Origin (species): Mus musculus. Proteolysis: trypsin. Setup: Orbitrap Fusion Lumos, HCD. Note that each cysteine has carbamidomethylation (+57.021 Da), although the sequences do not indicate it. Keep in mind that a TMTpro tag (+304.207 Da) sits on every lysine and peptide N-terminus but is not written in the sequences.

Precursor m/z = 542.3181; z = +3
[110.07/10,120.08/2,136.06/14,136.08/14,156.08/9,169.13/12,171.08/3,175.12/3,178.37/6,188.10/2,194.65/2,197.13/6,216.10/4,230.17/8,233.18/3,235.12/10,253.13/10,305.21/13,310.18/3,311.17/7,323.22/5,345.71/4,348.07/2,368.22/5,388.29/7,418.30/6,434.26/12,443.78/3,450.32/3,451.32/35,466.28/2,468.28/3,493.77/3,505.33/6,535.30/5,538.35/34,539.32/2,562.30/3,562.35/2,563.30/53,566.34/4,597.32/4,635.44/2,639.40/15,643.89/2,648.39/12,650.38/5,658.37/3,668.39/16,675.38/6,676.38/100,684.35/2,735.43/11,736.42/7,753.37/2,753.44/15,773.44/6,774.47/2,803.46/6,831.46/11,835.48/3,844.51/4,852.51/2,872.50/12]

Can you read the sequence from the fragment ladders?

The precursor ion at m/z 542.3181 carries charge 3+, so its neutral mass is 1623.932 Da.

Series: y; read from: C-terminus; start: water plus a proton (19.018):
y1 451.32: +432.30 = K(+304.21)
y2 538.35: +87.03 = S
y3 639.40: +101.05 = T
y4 753.44: +114.04 = N
y5 852.51: +99.07 = V
Interval from the last y ion to the full peptide (MH+): 772.43 = an unresolved gap

From a start of one proton (1.007), the b ions read from the N-terminal end:
b1 434.26: +433.25 = E with the terminal +304.21
b2 563.30: +129.04 = E
b3 676.38: +113.08 = L/I
b4 773.44: +97.06 = P
b5 872.50: +99.06 = V

The matching peptide is EELPVNTSK; 1623.933 Da is its calculated mass. The masses do not tell L from I, so that choice is not read from the ladders.

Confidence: 0.99
Marked peaks:
169.13: int PV-CO
188.10: int NT-CO
197.13: int PV
216.10: int NT
305.21: tag ion
311.17: int PVN
368.22: y4-H2O++
434.26: b1
451.32: y1
466.28: y6-H2O++
535.30: a2
538.35: y2
563.30: b2
639.40: y3
648.39: a3
658.37: b3-H2O
676.38: b3
735.43: y4-H2O
736.42: y4-NH3
753.44: y4
773.44: b4
835.48: y5-NH3
844.51: a5
852.51: y5
872.50: b5